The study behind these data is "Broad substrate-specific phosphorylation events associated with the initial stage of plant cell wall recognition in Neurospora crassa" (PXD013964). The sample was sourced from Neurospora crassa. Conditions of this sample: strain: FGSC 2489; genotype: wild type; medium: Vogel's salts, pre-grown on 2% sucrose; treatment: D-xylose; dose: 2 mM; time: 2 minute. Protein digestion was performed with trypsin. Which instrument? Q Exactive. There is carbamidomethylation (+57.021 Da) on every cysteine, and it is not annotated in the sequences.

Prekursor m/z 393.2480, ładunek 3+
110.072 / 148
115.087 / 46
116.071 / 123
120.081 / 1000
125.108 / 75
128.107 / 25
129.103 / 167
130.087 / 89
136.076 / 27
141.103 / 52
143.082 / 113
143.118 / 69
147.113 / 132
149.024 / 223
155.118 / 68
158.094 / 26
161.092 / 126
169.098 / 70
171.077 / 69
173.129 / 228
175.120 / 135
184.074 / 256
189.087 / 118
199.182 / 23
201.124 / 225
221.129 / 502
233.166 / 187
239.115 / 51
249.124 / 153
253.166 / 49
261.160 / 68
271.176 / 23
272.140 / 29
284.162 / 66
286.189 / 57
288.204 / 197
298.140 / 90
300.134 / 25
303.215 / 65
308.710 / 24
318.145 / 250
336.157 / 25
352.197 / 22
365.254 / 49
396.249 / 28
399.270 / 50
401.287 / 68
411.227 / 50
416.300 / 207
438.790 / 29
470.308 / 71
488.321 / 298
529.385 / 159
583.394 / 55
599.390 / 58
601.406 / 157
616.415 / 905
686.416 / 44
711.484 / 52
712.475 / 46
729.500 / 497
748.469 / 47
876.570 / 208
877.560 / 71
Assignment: LSTFLSILRK [secure, 99%]
Mods: none | Elemental formula: C55H96N14O14 | Monoisotopic mass: 1176.7230 Da | Matched intensity: 68% | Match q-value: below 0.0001 | Source protein: Oxysterol binding protein (NCU10715, V5ILF2) | Residues: 34-43 | Taxon: Neurospora crassa | Observed mass: 1176.722 Da | Residues whose order the peaks leave open: L1-S2
Ions assigned: immonium F 120.081; y1-H2O 129.103; y1-NH3 130.087; y1 147.113; int ST-CO 161.092; int ST-H2O 171.077; a2 173.129; int ST 189.087; b2 201.124; int TF-CO 221.129; int FL-CO 233.166; int TF 249.124; int FL 261.160; b3-H2O 284.162; y2-NH3 286.189; y2 303.215; y5^2+ 308.710; int STF-H2O 318.145; int STF 336.157; y6^2+ 365.254; y3-NH3 399.270; y3 416.300; y7^2+ 438.790; int SILR 470.308; y4 529.385; y5-NH3 599.390; y5 616.415; y6-H2O 711.484; y6-NH3 712.475; y6 729.500; y7 876.570